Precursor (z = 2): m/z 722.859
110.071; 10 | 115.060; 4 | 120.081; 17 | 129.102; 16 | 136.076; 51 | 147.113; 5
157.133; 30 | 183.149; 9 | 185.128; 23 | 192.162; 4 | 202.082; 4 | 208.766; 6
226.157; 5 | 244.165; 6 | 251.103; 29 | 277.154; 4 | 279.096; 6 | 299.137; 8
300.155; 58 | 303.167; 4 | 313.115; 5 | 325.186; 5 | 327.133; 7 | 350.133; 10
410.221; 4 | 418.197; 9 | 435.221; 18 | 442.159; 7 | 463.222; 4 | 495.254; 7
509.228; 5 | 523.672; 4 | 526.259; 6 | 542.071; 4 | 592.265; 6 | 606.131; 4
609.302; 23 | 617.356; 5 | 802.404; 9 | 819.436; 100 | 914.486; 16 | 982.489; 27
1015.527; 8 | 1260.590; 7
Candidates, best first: {"LADYYPINSNFK": 0.99}
Chemical formula: C68H97N15O20
Calculated mass: 1443.7034 Da
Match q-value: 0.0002
From protein: Electrogenic sodium bicarbonate cotransporter 1 (SLC4A4, Q9Y6R1)
Taxon: Homo sapiens
Ions assigned:
m/z 120.08: imm(F)
m/z 129.10: y1-H2O
m/z 136.08: imm(Y)
m/z 147.11: y1
m/z 157.13: a2
m/z 185.13: b2
m/z 202.08: int NS
m/z 251.10: int DY-CO
m/z 277.15: y2-NH3
m/z 279.10: int DY
m/z 299.14: int YY-CO
m/z 300.16: b3
m/z 325.19: int PIN
m/z 327.13: int YY
m/z 350.13: int ADY
m/z 410.22: y7 2+
m/z 435.22: a4
m/z 442.16: int DYY
m/z 463.22: b4
m/z 495.25: y4
m/z 526.26: int PINSN
m/z 609.30: y5
m/z 802.40: y7-NH3
m/z 819.44: y7
m/z 982.49: y8
m/z 1260.59: y10

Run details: The sample was obtained from Homo sapiens. Experimental condition: run type: fraction series; material: kidney cortex biopsy, pooled; fraction: gel slice 06. Proteins were cut into peptides with trypsin. The instrument in this experiment was Q Exactive HF.